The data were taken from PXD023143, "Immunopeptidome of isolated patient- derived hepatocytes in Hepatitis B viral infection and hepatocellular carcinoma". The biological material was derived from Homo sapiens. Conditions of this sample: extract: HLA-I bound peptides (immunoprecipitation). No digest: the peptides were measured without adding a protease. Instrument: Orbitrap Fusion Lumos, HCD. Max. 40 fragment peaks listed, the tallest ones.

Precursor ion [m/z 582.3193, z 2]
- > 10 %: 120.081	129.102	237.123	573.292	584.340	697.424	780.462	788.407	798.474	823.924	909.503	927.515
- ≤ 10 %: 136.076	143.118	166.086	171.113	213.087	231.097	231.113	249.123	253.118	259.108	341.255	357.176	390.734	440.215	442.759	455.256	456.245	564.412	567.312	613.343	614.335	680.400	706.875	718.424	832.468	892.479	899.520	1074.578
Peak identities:
ion	m/z
y2	237.123
b3	341.255
b5	584.340
b6	697.424
b7	798.474
b8	927.515
b9	1074.578
b5-NH3	567.312
b6-NH3	680.400
b7-H2O	780.462
b7-H2O++	390.734
b8-H2O	909.503
b8-H2O++	455.256
a8	899.520
int TE-H2O	213.087
int TE	231.097
int NEL	357.176
int LVNE	456.245
imm F	120.081
Sequence: KLVNELTEFA - 99%
Formula: C53H86N12O17 | Backbone bonds with an ion: 6 of 9 | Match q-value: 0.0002 | Protein match: Albumin (ALB, P02769) | Position in protein: 65-74 | Precursor neutral mass: 1162.624 Da | Residues the ladder does not order: K1-V3, N4-E5